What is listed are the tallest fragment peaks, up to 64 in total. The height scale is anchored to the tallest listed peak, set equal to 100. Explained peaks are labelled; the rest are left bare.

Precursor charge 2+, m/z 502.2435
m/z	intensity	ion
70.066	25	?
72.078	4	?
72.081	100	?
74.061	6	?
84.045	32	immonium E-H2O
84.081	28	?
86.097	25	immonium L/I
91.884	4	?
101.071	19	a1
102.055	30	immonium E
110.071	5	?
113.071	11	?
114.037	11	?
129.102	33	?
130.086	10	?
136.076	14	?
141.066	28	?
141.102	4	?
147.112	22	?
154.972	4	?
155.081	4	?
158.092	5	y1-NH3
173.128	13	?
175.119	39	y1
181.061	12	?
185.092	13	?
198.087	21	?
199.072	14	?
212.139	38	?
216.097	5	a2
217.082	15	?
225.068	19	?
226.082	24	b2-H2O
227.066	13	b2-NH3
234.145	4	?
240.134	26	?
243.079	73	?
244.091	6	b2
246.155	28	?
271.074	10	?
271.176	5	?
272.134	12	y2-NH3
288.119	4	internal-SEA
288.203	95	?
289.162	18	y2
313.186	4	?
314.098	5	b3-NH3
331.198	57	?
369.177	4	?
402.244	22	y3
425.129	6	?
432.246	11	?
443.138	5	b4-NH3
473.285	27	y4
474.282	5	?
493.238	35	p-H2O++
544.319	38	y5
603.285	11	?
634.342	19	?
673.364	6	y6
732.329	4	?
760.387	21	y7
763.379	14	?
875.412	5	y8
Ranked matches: {"QDSEAAINR": "99%"}
Modifications: none
Formula: C39H66N14O17
Calculated mass: 1002.4730 Da
Precursor mass error: -0.6 ppm
Explained intensity: 32%
From protein: Ferritin heavy chain (FTH1, P02794)
Residues: 15-23
Organism: Homo sapiens
Cleavage: one end was not made by the enzyme

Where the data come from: Sample source (organism): Homo sapiens. Conditions of this sample: material: brain tissue, Brodmann area 39; extract: sarkosyl-insoluble fraction; clinical group: progressive supranuclear palsy. The protease used was trypsin. The mass spectrometer used was Q Exactive HF, with HCD as the fragmentation method.